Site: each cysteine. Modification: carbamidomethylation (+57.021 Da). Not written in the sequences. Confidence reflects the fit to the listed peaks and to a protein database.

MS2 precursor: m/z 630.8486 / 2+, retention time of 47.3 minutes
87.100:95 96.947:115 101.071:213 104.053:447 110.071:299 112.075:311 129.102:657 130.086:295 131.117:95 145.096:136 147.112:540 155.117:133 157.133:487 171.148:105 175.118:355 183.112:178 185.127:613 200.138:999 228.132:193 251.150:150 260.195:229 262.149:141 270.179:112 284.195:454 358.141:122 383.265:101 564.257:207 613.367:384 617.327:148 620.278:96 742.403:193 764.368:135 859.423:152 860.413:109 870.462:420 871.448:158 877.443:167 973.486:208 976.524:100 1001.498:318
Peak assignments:
m/z 101.071: Imm-Q
m/z 104.053: Imm-M
m/z 129.102: y1-H2O
m/z 130.086: y1-NH3
m/z 147.112: y1
m/z 260.195: y2
m/z 742.403: b6
m/z 870.462: b7
m/z 1001.498: b8
What it could be:
1. ELRETLQMLK (fairly confident)
Molecular formula: C54H97N15O17S
Mass error: -6.4 ppm
Matched intensity: 32%
Bonds covered: 4 of 9
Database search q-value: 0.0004
From protein: Lipoprotein (NITMOv2_4118, A0A0K2GHS3)
Protein positions: 135-144
Species: Nitrospira moscoviensis

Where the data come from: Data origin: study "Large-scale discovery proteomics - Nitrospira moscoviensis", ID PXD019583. Taxonomy: Nitrospira moscoviensis. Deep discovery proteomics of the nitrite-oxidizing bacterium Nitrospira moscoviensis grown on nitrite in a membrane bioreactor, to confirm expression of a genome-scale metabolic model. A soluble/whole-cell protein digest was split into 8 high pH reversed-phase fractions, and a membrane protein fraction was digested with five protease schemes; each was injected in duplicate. The sample: run type: fraction series; strain: M-1; genome: NZ_CP011801.1; material: cells; medium: NOB mineral salts medium with nitrite; setting: membrane bioreactor, steady state; extract: soluble protein fraction, high pH reversed-phase fractionated; fraction: high pH fraction 4. Cleavage enzyme: trypsin. Instrument | Q Exactive.